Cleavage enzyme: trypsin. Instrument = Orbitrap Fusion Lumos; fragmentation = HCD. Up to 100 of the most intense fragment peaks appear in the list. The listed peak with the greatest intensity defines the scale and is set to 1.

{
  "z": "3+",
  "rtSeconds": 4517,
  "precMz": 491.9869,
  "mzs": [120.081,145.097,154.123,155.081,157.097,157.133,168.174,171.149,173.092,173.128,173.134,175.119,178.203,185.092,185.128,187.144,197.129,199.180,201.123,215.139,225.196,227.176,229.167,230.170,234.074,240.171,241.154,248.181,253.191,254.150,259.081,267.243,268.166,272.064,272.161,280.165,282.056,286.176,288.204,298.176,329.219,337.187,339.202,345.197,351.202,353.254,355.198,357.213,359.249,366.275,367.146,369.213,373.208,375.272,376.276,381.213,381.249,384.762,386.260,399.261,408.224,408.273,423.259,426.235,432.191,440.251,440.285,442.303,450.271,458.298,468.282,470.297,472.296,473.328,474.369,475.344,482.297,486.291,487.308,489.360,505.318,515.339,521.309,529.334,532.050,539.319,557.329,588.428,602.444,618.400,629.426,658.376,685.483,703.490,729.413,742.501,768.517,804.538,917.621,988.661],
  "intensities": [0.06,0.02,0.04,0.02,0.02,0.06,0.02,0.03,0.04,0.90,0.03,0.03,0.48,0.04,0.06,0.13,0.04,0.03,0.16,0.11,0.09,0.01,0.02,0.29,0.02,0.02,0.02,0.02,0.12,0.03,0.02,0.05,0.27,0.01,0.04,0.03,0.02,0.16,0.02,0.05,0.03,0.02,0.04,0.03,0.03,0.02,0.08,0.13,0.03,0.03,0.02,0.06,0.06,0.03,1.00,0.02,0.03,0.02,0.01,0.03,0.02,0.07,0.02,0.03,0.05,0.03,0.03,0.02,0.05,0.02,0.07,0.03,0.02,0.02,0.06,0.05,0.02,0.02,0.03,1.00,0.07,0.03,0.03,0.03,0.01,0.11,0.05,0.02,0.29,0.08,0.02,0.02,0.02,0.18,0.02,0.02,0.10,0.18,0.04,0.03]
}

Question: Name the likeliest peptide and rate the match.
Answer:
- SIATLAITTLLK(tmt) | 0.99

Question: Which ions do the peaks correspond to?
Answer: 145.097 AT-CO internal, 155.081 AT-H2O internal, 157.133 IA-CO internal, 173.092 AT internal, 173.128 a2, 185.128 IA internal, 187.144 TL-CO internal, 197.129 TL-H2O internal, 199.180 LL-CO internal, 201.123 b2, 215.139 TL internal, 227.176 LL internal, 230.170 whole tag, 254.150 b3-H2O, 268.166 IAT-H2O internal, 272.161 b3, 286.176 IAT internal, 355.198 b4-H2O, 357.213 ATLA internal, 359.249 y1-NH3, 373.208 b4, 376.276 y1, 399.261 IATL internal, 458.298 a5, 468.282 b5-H2O, 486.291 b5, 489.360 y2, 529.334 a6, 539.319 b6-H2O, 557.329 b6, 602.444 y3, 685.483 y4-H2O, 703.490 y4, 804.538 y5, 917.621 y6, 988.661 y7

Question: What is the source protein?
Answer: Coatomer subunit gamma-2 (Copg2, Q9QXK3), residues 339 to 350; the same sequence is also encoded elsewhere (other genes: 1).

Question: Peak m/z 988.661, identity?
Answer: At m/z 988.661: y7, corresponding to the last 7 residues (AITTLLK), charge 1+.